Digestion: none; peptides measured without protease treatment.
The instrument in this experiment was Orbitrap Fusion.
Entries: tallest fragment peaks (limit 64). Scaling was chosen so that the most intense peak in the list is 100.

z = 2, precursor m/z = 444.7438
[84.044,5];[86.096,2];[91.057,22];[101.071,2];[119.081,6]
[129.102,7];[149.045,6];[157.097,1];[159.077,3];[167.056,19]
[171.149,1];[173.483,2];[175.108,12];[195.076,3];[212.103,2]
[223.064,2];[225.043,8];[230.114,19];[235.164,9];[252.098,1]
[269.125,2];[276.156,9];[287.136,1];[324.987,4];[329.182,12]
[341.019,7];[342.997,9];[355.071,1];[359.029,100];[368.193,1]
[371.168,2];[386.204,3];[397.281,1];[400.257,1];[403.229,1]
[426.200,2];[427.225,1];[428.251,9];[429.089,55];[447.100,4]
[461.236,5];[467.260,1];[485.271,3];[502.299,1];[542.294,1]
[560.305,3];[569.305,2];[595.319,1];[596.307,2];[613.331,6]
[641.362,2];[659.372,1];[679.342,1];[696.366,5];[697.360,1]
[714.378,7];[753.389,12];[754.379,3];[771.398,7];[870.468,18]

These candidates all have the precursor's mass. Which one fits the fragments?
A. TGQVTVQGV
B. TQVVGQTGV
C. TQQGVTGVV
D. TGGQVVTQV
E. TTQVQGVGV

Result: B, TQVVGQTGV.

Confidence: firm, 99%
Ion assignments: 84.044 [immonium Q-NH3]; 101.071 [immonium Q]; 157.097 [y2-H2O]; 175.108 [y2]; 212.103 [b2-H2O]; 230.114 [b2]; 269.125 [internal GQT-H2O]; 276.156 [y3]; 287.136 [internal GQT]; 329.182 [b3]; 386.204 [y4-H2O]; 400.257 [a4]; 428.251 [b4]; 461.236 [y5]; 467.260 [b5-H2O]; 485.271 [b5]; 542.294 [y6-H2O]; 560.305 [y6]; 595.319 [b6-H2O]; 596.307 [b6-NH3]; 613.331 [b6]; 641.362 [y7-H2O]; 659.372 [y7]; 696.366 [b7-H2O]; 714.378 [b7]; 753.389 [b8-H2O]; 754.379 [b8-NH3]; 771.398 [b8]